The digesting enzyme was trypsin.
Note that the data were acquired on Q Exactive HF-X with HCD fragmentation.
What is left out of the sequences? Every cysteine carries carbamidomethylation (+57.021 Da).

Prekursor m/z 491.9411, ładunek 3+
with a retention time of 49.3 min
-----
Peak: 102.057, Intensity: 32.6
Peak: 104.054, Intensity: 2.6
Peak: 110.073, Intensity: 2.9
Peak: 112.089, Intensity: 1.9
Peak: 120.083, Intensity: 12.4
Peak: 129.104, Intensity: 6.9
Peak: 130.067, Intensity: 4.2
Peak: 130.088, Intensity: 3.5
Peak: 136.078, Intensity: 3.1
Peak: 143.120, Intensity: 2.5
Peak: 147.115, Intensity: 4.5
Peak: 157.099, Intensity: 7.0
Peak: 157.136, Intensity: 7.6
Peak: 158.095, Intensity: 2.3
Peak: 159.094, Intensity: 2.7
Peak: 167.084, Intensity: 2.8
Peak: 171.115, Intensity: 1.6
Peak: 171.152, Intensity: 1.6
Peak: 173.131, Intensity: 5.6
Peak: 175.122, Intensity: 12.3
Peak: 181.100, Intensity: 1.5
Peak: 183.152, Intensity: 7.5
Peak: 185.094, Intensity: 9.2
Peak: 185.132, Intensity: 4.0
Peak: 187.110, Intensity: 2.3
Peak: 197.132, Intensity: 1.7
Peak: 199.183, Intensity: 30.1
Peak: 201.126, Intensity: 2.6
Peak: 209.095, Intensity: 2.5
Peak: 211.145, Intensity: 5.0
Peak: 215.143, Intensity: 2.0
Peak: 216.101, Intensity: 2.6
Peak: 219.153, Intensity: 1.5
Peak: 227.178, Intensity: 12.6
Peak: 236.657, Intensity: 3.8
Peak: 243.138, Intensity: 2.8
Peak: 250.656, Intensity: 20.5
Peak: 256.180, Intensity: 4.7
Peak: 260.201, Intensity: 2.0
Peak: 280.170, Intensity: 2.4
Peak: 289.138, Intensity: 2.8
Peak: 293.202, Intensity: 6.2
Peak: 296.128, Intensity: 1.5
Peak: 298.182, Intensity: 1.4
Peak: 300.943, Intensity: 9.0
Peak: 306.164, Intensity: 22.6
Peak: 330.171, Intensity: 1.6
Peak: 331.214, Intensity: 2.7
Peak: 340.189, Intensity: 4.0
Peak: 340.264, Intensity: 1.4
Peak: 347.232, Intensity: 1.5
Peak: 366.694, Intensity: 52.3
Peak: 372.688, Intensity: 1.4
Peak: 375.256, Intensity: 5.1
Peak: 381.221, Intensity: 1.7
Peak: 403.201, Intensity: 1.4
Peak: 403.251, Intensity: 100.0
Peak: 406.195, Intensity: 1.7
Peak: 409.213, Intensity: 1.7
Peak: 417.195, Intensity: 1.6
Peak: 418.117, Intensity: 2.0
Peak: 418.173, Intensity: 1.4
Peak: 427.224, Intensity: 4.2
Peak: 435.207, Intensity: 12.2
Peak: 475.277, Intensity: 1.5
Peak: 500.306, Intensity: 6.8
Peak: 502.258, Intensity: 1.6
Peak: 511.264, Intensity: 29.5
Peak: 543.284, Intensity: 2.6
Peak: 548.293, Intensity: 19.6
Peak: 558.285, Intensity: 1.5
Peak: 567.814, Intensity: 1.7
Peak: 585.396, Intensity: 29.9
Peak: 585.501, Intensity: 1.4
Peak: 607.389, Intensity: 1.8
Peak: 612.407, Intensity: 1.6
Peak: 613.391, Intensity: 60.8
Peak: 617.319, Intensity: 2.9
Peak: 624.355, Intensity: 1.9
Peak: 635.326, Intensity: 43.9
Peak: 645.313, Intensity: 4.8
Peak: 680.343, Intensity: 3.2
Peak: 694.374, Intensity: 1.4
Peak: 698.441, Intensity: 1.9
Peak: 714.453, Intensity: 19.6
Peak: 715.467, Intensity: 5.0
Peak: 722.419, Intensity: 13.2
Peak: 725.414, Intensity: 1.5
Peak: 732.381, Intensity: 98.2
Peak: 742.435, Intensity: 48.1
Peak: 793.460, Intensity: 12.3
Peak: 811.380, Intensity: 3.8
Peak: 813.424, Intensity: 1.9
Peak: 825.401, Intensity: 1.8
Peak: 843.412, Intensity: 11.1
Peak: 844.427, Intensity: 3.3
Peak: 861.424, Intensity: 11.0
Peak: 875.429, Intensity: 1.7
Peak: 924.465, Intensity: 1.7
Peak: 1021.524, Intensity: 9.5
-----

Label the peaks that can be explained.
175.122,y1
306.164,y2
435.207,y3
548.293,y4
635.326,y5
732.381,y6
366.694,y6++
861.424,y7
256.180,b2
403.251,b3
500.306,b4
250.656,b4++
613.391,b5
742.435,b6
158.095,y1-NH3
289.138,y2-NH3
417.195,y3-H2O
617.319,y5-H2O
843.412,y7-H2O
725.414,b6-NH3
375.256,a3
585.396,a5
157.099,internal PS-CO
167.084,internal PS-H2O
173.131,internal SL-CO
183.152,internal PI-CO
185.094,internal PS
201.126,internal SL
211.145,internal PI
215.143,internal IE-CO
243.138,internal IE
280.170,internal PSL-H2O
298.182,internal PSL
330.171,internal SLE
340.189,internal PIE
427.224,internal IEPS
102.057,Imm-E
104.054,Imm-M
112.089,Imm-R-NH3
120.083,Imm-F

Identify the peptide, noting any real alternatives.
1. RVFPIEPSLEMR (0.99)

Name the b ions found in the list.
b2, b3, b4, b5 and b6.

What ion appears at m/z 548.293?
Ion y4 is the peak at m/z 548.293: the last 4 residues (LEMR), charge 1+.

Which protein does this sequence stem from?
Uncharacterized methyltransferase MX635_13655 (MX635_13655, A0AAW8RGZ3, Carnobacterium divergens), residues 69 to 80; number of other genes with the same peptide: 1.

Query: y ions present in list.
y1, y2, y3, y4, y5, y6 and y7.